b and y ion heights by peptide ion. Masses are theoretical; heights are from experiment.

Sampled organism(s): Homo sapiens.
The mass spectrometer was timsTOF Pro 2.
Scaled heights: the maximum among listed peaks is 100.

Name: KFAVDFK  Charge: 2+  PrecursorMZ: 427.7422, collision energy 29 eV
(276.1707 24) <b2>
(409.2082 34) <y3>
(508.2766 40) <y4>
(579.3137 42) <y5>
(708.3715 26) <b6>
(726.3821 100) <y6>

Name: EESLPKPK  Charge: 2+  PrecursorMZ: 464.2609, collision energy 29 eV
(244.1656 42) <y2>
(372.2605 46) <y3>
(469.3133 62) <y4>
(556.2613 33) <b5>
(582.3973 22) <y5>
(669.4294 100) <y6>
(798.4720 9) <y7>

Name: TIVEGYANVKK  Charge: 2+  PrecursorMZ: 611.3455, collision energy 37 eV
(215.1390 100) <b2>
(488.3191 52) <y4>
(559.3562 69) <y5>
(722.4196 39) <y6>
(734.3719 25) <b7>
(779.4410 58) <y7>
(908.4836 96) <y8>
(1007.5520 83) <y9>

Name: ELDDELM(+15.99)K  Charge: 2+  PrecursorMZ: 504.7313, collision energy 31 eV
(294.1482 62) <y2>
(407.2323 44) <y3>
(473.1878 100) <b4>
(536.2748 26) <y4>
(651.3018 35) <y5>
(766.3287 76) <y6>
(879.4128 77) <y7>

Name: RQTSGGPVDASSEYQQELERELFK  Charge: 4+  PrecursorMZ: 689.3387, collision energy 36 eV
(294.1812 30) <y2>
(342.6748 26) <b7(2+)>
(386.2146 15) <b3>
(449.7225 24) <b9(2+)>
(473.2467 21) <b4>
(528.7571 21) <b11(2+)>
(530.2681 19) <b5>
(587.2896 100) <b6>
(596.3220 24) <y9(2+)>
(660.3513 11) <y10(2+)>
(684.3423 14) <b7>
(692.4090 25) <y5>
(741.8830 21) <y11(2+)>
(783.4108 18) <b8>
(806.4043 38) <y12(2+)>
(821.4516 18) <y6>
(849.9203 20) <y13(2+)>
(893.4363 53) <y14(2+)>
(898.4377 25) <b9>
(928.9549 38) <y15(2+)>
(934.5356 17) <y7>
(969.4749 27) <b10>
(986.4683 34) <y16(2+)>
(1036.0026 35) <y17(2+)>
(1063.5782 3) <y8>
(1084.5289 21) <y18(2+)>
(1191.6368 3) <y9>
(1319.6954 22) <y10>

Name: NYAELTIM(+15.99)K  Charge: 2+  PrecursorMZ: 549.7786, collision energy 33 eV
(278.1135 66) <b2>
(407.2323 60) <y3>
(508.2799 18) <y4>
(621.3640 29) <y5>
(750.4066 48) <y6>
(821.4437 100) <y7>

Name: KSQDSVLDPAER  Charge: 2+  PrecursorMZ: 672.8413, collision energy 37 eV
(459.2198 45) <b4>
(472.2514 53) <y4>
(546.2518 80) <b5>
(587.2784 43) <y5>
(645.3203 24) <b6>
(758.4043 57) <b7>
(799.4308 56) <y7>
(873.4312 65) <b8>
(886.4629 93) <y8>
(1041.5211 59) <b10>
(1170.5637 62) <b11>
(1216.5804 100) <y11>